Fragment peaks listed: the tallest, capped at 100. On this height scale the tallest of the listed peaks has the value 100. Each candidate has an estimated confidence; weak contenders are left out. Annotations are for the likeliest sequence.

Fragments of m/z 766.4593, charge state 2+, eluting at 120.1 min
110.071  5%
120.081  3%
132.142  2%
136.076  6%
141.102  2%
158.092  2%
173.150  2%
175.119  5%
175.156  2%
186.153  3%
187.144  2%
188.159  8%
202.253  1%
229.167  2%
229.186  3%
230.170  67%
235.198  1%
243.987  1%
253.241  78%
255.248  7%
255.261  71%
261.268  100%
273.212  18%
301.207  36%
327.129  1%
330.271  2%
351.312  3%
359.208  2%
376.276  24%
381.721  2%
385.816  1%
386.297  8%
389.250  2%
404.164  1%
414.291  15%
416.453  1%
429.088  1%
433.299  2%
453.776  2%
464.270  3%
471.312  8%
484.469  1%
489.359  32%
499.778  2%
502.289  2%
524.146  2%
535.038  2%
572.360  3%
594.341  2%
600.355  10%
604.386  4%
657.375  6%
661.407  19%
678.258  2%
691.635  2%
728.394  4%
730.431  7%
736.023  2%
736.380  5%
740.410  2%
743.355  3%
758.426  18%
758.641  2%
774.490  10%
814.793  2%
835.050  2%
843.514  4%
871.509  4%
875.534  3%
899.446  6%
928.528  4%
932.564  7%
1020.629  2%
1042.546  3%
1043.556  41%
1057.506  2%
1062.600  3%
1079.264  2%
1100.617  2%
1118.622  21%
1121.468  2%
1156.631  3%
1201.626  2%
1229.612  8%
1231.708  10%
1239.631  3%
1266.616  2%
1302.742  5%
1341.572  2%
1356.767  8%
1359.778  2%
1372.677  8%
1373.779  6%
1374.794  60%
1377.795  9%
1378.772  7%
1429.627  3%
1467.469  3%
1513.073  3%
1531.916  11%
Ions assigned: cleaved tag (230.170), b9 (1043.556), b1 (301.207), y2 (489.359), y1 (376.276), y9 (1118.622), y4 (661.407), b6 (758.426), a1 (273.212), b2 (414.291), p (1531.916), b4 (600.355), y10 (1231.708), y5 (774.490), b3 (471.312), a2 (386.297), y7 (932.564), a6 (730.431), b5 (657.375), b7 (871.509), a7 (843.514), b8 (928.528), y3 (604.386), y6 (875.534), b10 (1156.631), a4 (572.360), b6-H2O (740.410), y9-H2O (1100.617)
Candidate: [+229.1629]-AIGEGTIGDIK[+229.1629] (0.99)
PTMs: a TMT 6/10/11-plex tag on the N-terminus and a TMT 6/10/11-plex tag on K11
Molecular formula: C62[13C]8H120N14[15N]2O21
Monoisotopic mass: 1530.9023 Da
Precursor mass error: +1.1 ppm
Explained intensity: 43%
Cleavages seen: 10 of 10
Measured neutral mass: 1530.904 Da

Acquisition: Sample: Mytilus galloprovincialis. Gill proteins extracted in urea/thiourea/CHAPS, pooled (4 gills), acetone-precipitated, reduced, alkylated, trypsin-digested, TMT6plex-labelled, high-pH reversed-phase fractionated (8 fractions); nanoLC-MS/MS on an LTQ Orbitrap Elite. Recorded for this sample: run type: fraction series; material: gills; mixed conditions: control, solvent control (acetone) and TDCPP 10 µg/L at 7 and 28 days; extract: high pH reversed-phase peptide fraction; fraction: fraction 4. Proteins were cut into peptides with trypsin. Analysis was carried out on LTQ Orbitrap Elite.